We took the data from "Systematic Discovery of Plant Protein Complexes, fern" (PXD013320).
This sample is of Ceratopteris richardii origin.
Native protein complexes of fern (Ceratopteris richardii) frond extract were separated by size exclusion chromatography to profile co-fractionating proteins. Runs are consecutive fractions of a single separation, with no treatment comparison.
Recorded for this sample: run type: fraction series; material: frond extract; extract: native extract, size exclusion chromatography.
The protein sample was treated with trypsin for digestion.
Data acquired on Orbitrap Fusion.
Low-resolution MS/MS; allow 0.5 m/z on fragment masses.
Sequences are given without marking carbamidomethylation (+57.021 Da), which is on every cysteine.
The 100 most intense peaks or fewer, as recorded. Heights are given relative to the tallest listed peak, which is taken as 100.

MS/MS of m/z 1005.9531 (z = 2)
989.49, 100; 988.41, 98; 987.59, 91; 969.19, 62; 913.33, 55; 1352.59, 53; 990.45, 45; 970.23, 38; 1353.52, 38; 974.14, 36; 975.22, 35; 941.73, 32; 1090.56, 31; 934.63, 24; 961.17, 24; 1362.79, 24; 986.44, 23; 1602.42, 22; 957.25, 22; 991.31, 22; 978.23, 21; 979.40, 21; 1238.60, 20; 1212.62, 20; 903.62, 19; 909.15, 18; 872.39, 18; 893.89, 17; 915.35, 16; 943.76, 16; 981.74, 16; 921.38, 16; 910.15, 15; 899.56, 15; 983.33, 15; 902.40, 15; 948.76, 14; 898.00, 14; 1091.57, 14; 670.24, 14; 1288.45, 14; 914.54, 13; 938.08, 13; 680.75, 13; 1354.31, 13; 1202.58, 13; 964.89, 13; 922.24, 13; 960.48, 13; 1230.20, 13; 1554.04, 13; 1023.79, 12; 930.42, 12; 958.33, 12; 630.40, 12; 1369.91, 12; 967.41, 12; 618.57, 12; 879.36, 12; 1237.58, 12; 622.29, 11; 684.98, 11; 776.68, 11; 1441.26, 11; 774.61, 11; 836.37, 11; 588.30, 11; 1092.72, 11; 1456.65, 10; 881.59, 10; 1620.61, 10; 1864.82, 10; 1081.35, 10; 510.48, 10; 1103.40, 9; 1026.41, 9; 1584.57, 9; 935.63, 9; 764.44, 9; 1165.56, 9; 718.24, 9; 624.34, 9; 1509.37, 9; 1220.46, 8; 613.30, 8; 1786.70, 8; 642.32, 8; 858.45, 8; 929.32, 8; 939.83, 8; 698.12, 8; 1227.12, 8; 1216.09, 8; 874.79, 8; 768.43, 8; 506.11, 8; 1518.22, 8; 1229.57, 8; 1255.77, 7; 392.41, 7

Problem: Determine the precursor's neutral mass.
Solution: It comes to 2009.892 Da, via (m/z − 1.00728) × 2.

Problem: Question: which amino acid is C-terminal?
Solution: K = lysine.

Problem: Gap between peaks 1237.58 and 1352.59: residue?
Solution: Gap: 115.01 | Match: aspartate (D) | Residue mass: 115.03

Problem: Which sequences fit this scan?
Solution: VSTGNSLDM[Oxidation]TPQDEEMIK 99%

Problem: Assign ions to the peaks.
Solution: 764.44 y6; 989.49 y8; 1090.56 y9; 1237.58 y10; 1352.59 y11; 913.33 y16 2+; 774.61 b8; 921.38 b9; 1362.79 b13; 1620.61 b15; 1864.82 b17; 642.32 b7-NH3; 1229.57 b12-H2O; 990.45 y8 iso1; 1091.57 y9 iso1; 1353.52 y11 iso1

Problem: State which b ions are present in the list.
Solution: b8, b9, b13, b15 and b17.

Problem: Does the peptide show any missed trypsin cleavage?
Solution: None present.

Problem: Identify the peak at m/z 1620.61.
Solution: The m/z 1620.61 peak is b15, meaning the first 15 residues (VSTGNSLDMTPQDEE), charge 1+.